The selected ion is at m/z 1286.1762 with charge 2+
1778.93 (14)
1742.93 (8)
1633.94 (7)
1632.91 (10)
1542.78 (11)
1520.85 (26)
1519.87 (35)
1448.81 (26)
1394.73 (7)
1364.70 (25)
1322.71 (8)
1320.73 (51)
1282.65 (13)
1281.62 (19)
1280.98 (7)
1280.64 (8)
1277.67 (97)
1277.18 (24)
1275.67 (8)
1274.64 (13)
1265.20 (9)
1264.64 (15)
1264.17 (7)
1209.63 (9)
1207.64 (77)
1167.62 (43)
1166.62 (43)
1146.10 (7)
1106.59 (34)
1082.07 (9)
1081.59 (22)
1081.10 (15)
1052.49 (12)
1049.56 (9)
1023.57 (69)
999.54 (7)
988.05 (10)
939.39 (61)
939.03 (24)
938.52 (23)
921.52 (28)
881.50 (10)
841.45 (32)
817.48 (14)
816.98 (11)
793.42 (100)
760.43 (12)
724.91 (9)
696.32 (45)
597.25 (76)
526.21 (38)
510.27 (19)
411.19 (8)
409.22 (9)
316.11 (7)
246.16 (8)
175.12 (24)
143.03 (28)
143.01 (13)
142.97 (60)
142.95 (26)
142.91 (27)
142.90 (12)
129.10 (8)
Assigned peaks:
- 175.12: y1
- 246.16: y2
- 409.22: y3
- 510.27: y4
- 793.42: y7
- 921.52: y8
- 1049.56: y9
- 1106.59: y10
- 1207.64: y11
- 1320.73: y12
- 1448.81: y13
- 724.91: y13^2
- 1519.87: y14
- 760.43: y14^2
- 816.98: y15^2
- 881.50: y16^2
- 938.52: y17^2
- 988.05: y18^2
- 1023.57: y19^2
- 1081.10: y20^2
- 411.19: b4
- 526.21: b5
- 597.25: b6
- 696.32: b7
- 939.39: b9
- 1052.49: b10
- 1364.70: b13
- 1778.93: b17
- 1082.07: b21^2
- 1277.18: p-H2O^2
- 1277.67: p-NH3^2
- 316.11: int(EDA)
- 817.48: y15^2 iso1
Peptide matches:
  (pyro)-QAVEDAVNEIAKITGQKPSVTYAR (confidence 99%)
Modifications: cyclisation to pyroglutamate on the N-terminus
Formula: C112H183N31O38
Intensity explained: 65%
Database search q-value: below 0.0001
From protein: Large ribosomal subunit protein uL5 (rplE, B2UQM3)
Position in protein: 50-73
Species: Akkermansia muciniphila
Stretches of unproven order: Q1-E4, P18-V20

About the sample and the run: The biological material was derived from Akkermansia muciniphila ATCC BAA-835. The sample: strain: MucT (ATCC BAA-835); material: cells; medium: basal medium; treatment: vehicle control; time: 21 h. The protease used was trypsin. Fragmentation by HCD; spectra measured on Orbitrap Exploris 480.